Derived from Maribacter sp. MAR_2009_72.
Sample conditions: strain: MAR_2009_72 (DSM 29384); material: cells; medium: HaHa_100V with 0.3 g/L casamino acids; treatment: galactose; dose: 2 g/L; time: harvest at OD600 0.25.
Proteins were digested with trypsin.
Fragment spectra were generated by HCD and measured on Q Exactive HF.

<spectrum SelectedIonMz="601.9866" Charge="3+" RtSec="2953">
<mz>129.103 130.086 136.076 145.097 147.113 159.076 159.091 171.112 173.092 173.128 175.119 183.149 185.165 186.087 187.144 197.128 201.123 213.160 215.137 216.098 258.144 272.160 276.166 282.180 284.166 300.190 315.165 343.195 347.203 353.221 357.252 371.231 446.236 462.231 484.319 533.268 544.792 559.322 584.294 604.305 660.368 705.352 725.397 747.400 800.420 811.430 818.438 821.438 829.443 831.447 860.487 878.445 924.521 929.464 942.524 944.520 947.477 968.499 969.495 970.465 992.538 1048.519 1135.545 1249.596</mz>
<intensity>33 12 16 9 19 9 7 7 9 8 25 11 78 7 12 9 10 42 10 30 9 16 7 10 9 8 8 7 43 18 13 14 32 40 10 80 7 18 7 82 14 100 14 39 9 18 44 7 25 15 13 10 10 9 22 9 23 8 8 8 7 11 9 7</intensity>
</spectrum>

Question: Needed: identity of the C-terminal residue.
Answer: Arginine (R).

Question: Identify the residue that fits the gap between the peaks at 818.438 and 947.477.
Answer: A difference of 129.039 is observed; it matches glutamate (E), residue mass 129.043.

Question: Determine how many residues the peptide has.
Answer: Peptide length = 18 residues.

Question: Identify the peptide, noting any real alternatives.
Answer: {"VLSAIANSTELTAADATR": 0.99}

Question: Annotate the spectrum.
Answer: 705.352 is y_7; 604.305 is y_6; 533.268 is y_5; 185.165 is a_2; 818.438 is y_8; 347.203 is y_3; 213.160 is b_2; 462.231 is y_4; 175.119 is y_1; 947.477 is y_9; 353.221 is b_4-H2O; 272.160 is internal LSA; 371.231 is b_4; 187.144 is internal LT-CO; 1048.519 is y_10; 215.137 is internal LT; 484.319 is b_5; 201.123 is internal LS; 282.180 is b_3-H2O; 197.128 is internal LT-H2O; 173.092 is internal TA; 159.076 is internal SA; 145.097 is internal TA-CO; 929.464 is y_9-H2O; 800.420 is y_8-H2O; 969.495 is b_10-NH3; 300.190 is b_3; 173.128 is internal LS-CO; 968.499 is b_10-H2O; 1249.596 is y_12; 186.087 is internal AN; 343.195 is internal SAIA; 276.166 is y_2
Probably mixed in: KIEVASGGSLLSTLGNQK (3+), giving 147.113 is y_1; 446.236 is y_4; 559.322 is y_5; 660.368 is y_6; 747.400 is y_7; 829.443 is b_9; 860.487 is y_8; 942.524 is b_10